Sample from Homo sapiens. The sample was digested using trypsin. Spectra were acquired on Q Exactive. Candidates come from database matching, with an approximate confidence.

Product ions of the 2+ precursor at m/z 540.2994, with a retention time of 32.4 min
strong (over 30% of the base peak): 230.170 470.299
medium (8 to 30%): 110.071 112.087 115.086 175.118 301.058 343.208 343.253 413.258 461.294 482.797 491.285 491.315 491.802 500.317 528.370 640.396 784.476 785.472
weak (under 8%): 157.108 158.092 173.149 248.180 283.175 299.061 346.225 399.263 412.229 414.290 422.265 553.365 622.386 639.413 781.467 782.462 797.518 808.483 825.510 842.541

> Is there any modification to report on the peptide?
Yes; a TMT 6/10/11-plex tag on the N-terminus and phosphorylation on S4.

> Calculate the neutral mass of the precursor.
1078.584 Da = 2 × (m/z − 1.00728).

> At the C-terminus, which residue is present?
R = arginine.

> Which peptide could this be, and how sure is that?
[+229.1629]-LARS[+79.9663]PAR (confidence 98%)

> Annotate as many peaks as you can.
175.118 y1 +R
343.208 y3 +PA
343.253 b1 +[+229.1629]-L
414.290 b2 +A
157.108 y1-18
158.092 y1-17
412.229 y4-98
553.365 b3-17
639.413 b4-98
491.315 precursor-98^2+
112.087 immonium R-17
230.170 intact tag

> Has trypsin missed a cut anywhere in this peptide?
Missed cleavages: 1; C-terminal to R3.

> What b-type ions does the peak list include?
b1 and b2.

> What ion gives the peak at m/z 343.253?
m/z 343.253: b1, the first residue (L), charge 1+.

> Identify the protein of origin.
AT-rich interactive domain-containing protein 4A (ARID4A, P29374), residues 1137 to 1143 (other genes whose proteins hold it: 1).